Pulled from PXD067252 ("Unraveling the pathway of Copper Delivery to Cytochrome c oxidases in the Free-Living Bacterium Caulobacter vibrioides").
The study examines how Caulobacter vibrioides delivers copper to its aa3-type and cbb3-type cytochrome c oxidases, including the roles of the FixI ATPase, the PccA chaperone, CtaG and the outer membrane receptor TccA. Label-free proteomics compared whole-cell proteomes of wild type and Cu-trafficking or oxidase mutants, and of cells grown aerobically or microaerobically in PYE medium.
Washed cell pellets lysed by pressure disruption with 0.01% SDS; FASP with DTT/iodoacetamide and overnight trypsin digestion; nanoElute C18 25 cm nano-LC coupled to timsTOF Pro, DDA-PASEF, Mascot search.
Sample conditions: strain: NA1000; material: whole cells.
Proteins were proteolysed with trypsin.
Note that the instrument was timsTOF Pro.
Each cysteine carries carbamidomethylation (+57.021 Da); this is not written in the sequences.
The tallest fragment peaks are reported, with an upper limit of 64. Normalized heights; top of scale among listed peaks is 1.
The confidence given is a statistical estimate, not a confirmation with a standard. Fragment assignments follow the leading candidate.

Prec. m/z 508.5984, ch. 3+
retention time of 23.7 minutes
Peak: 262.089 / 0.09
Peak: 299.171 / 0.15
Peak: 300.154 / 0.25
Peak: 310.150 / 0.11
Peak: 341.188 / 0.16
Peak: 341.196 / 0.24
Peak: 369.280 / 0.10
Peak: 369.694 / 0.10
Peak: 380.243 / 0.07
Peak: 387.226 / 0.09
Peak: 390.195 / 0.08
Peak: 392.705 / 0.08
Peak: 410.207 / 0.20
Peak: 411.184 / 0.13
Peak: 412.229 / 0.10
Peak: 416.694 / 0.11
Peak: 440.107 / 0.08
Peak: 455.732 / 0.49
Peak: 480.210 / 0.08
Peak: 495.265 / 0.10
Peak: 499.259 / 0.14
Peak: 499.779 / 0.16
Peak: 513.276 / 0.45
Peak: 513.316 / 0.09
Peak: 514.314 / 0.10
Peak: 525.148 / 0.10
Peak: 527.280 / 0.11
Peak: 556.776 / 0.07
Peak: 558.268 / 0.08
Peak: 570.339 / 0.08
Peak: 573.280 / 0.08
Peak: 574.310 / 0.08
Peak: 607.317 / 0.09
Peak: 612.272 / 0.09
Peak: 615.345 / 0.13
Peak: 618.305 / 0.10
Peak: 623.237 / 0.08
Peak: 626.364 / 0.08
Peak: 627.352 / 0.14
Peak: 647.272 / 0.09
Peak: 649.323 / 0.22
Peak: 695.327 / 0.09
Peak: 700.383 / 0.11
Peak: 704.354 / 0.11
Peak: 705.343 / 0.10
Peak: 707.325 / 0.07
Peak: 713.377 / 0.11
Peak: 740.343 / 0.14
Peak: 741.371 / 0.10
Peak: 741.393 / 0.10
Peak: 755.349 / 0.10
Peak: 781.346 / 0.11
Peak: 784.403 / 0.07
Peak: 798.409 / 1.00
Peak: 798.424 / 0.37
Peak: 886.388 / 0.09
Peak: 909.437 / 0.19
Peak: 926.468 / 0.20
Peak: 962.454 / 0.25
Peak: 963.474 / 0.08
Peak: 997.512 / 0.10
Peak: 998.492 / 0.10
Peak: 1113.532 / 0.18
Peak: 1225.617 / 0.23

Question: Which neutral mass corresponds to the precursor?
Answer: Evaluating 3 × (m/z − 1.00728) gives 1522.773 Da.

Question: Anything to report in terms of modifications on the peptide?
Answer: No, there is none to report.

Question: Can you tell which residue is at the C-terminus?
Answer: Lysine, i.e. K.

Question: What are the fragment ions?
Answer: y3 +HGK (341.20); y4 +A (412.23); y5 +T (513.28); y6 +L (626.36); y7 +D (741.39); y8 +G (798.41); y9 +Q (926.47); y10 +A (997.51); y10++ (499.26); y11++ +D (556.78); y12 +L (1225.62); b3 +VQA (299.17); b5 +LD (527.28); y5-H2O (495.27); y9-NH3 (909.44); y14-NH3++ (704.35); internal ALD (300.15); internal TAH (310.15)

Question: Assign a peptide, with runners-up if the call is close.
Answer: VQALDAQGDLTAHGK (0.99)

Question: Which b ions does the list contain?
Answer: b3 and b5.

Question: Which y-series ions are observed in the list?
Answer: y3, y4, y5, y6, y7, y8, y9, y10, y11 and y12.